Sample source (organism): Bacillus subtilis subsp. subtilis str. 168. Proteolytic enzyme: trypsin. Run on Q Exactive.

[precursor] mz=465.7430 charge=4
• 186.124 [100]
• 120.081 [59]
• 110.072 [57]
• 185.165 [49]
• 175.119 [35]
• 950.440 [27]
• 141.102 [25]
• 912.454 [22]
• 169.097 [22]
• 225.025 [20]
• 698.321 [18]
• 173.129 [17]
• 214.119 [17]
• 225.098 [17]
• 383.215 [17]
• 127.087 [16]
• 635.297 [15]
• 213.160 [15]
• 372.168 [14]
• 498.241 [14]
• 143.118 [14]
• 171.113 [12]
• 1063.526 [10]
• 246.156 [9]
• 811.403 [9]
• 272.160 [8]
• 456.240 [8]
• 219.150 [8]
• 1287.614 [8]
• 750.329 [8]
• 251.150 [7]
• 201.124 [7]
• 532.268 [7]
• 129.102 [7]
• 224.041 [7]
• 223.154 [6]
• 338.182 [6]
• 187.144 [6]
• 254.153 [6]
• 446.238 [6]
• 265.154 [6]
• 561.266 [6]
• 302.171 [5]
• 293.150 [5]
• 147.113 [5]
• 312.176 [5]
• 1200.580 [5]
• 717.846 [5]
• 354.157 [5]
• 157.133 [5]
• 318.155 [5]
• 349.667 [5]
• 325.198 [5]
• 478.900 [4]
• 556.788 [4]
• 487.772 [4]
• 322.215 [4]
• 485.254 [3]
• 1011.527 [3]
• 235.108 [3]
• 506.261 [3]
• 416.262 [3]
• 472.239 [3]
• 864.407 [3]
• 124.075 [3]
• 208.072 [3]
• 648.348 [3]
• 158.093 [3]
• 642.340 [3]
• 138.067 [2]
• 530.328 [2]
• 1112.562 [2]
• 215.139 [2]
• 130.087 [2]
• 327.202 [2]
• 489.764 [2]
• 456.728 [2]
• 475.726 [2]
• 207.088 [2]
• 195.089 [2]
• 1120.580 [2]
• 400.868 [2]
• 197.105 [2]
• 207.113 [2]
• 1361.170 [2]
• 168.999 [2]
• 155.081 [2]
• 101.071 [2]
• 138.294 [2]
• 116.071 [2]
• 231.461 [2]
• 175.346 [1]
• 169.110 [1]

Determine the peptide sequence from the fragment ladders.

From precursor m/z 465.7430 and charge 4+, the neutral mass comes to 1858.943 Da.

y-ion series, C-terminus onward, starting at 19.018 (water plus a proton):
y1 175.119: +156.101 = R
y2 312.176: +137.057 = H
y3 383.215: +71.039 = A
y4 498.241: +115.026 = D
y5 635.297: +137.056 = H
y6 750.329: +115.032 = D
y8 950.440: +200.111 = possibly L/I + S, or T + V
y9 1063.526: +113.086 = L/I
y10 1200.580: +137.054 = H
y11 1287.614: +87.034 = S
From the last y ion to the intact peptide (MH+): 572.34 = a gap that this step does not resolve

b series, read from the N-terminus, beginning at a proton (1.007):
b2 214.119: +213.112 = possibly G + R, or N + V
b3 327.202: +113.083 = L/I

b 327.202 plus y 1287.614 differs from the neutral mass plus two protons by 246.14 = possibly F + V

Sequence with mass gaps: {213.112}L{246.14}SHL{200.111}DHDAHR. Any L could be I.

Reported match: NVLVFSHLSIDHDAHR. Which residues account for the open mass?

213.112 Da is NV, whose residues add up to 213.111.
246.14 Da is VF, whose residues add up to 246.137.
200.111 Da is SI, whose residues add up to 200.116.
Peptide mass: 1858.944 Da (calculated).

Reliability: 0.99
Fragment matches:
  175.119 y1
  312.176 y2
  383.215 y3
  498.241 y4
  635.297 y5
  318.155 y5^2+
  750.329 y6
  950.440 y8
  475.726 y8^2+
  1063.526 y9
  532.268 y9^2+
  1200.580 y10
  400.868 y10^3+
  1287.614 y11
  717.846 y12^2+
  478.900 y12^3+
  214.119 b2
  327.202 b3
  158.093 y1-NH3
  186.124 a2
  173.129 internal LS-CO
  185.165 internal VL-CO
  201.124 internal LS
  207.088 internal SH-H2O
  207.113 internal FS-CO
  213.160 internal VL
  223.154 internal HL-CO
  225.098 internal SH
  235.108 internal FS
  251.150 internal HL
  338.182 internal SHL
  354.157 internal FSH-H2O
  372.168 internal FSH
  485.254 internal FSHL
  110.072 H immonium
  120.081 F immonium